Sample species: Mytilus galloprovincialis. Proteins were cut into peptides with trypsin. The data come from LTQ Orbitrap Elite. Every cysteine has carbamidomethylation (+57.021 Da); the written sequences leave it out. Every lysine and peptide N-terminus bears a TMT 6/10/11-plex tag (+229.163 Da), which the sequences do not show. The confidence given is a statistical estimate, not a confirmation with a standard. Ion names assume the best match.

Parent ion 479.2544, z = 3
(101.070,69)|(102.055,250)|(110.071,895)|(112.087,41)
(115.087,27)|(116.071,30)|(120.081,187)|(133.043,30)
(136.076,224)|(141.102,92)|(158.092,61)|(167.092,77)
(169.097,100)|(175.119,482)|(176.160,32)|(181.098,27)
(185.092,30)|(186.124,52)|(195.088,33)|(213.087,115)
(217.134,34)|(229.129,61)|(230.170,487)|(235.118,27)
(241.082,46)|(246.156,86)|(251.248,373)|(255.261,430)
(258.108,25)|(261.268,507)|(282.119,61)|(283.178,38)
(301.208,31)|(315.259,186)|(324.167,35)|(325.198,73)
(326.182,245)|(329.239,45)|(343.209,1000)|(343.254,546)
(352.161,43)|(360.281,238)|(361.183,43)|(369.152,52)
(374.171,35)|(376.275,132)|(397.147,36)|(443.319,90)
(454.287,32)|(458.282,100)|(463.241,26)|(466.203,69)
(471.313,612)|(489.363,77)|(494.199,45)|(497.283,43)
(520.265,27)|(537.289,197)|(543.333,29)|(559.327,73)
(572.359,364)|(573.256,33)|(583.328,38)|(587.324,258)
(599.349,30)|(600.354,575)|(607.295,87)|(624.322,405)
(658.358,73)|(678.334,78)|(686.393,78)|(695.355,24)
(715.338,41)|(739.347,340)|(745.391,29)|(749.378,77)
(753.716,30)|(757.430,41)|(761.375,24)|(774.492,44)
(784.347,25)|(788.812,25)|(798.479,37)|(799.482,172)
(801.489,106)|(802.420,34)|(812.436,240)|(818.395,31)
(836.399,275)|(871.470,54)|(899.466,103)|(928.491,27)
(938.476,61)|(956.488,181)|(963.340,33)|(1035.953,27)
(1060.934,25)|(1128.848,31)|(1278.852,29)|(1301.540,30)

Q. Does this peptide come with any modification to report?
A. Negative.

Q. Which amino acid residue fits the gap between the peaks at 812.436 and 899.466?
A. Measured gap 87.030 versus residue mass 87.032: a match to serine (S).

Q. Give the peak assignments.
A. y1 +R = 175.12 | y2 +A = 246.16 | y3 +P = 343.21 | y5 +GH = 537.29 | y6 +S = 624.32 | y7 +D = 739.35 | y8 +P = 836.40 | b1 +L = 343.25 | b2 +Q = 471.31 | b3 +E = 600.35 | b5 +PD = 812.44 | b6 +S = 899.47 | b7 +G = 956.49 | y1-NH3 = 158.09 | y2-NH3 = 229.13 | y3-H2O = 325.20 | y3-NH3 = 326.18 | y4-NH3 = 463.24 | y5-NH3 = 520.27 | y6-NH3 = 607.30 | y8-H2O = 818.40 | b2-NH3 = 454.29 | b3-NH3 = 583.33 | b7-H2O = 938.48 | a1 = 315.26 | a2 = 443.32 | a3 = 572.36 | a6 = 871.47 | a7 = 928.49 | PA-CO internal = 141.10 | GH-CO internal = 167.09 | PA internal = 169.10 | PD-CO internal = 185.09 | GH internal = 195.09 | PD internal = 213.09 | HP internal = 235.12 | QE internal = 258.11 | SGH internal = 282.12 | DSGH internal = 397.15 | PDSGH internal = 494.20 | immonium Q = 101.07 | immonium E = 102.06 | immonium H = 110.07 | immonium R-NH3 = 112.09 | whole tag = 230.17

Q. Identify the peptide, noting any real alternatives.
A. LQEPDSGHPAR
Confidence: 99%